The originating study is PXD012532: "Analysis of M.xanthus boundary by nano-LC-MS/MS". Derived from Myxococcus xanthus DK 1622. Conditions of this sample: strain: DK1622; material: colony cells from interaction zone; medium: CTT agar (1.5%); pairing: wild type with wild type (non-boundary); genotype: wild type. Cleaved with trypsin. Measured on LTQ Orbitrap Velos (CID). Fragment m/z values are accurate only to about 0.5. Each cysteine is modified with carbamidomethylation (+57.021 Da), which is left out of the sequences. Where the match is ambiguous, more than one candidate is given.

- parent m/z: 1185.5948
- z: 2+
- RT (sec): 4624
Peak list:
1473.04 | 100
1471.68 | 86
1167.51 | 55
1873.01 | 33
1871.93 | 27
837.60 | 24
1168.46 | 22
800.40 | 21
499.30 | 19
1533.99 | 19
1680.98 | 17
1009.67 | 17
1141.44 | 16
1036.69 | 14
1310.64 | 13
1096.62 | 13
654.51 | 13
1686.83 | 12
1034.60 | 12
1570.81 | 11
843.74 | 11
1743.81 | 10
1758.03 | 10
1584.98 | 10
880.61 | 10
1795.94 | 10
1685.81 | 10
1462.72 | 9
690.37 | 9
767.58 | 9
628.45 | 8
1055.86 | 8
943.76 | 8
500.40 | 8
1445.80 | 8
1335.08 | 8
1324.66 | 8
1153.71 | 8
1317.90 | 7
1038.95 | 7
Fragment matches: [(499.30, "y5"), (628.45, "y6 +E"), (800.40, "y8 +TA"), (1462.72, "y13"), (1533.99, "y14 +A"), (767.58, "y14++"), (1680.98, "y15 +F"), (1795.94, "y16 +D"), (1055.86, "y19++ +ADK"), (690.37, "b6"), (837.60, "b7 +F"), (1036.69, "b9 +AQ"), (1324.66, "b11 +QC"), (1471.68, "b12 +F"), (1570.81, "b13 +V"), (1871.93, "b16 +TAE"), (1317.90, "y12-NH3"), (1445.80, "y13-NH3"), (880.61, "a8"), (500.40, "y5 13C"), (1873.01, "b16 13C")]
Best candidate: FLADKDFAQQCFVTAEPIAAK (near certain)
Elemental formula: C108H164N26O32S
Monoisotopic mass: 2369.1726 Da
Mass error: +1.0 ppm
Explained intensity: 51%
Backbone bonds with an ion: 11 of 20
Measured neutral mass: 2369.175 Da
Residues the ladder does not order: F1-L2, A3-K5, Q10-C11, T14-A15, P17-K21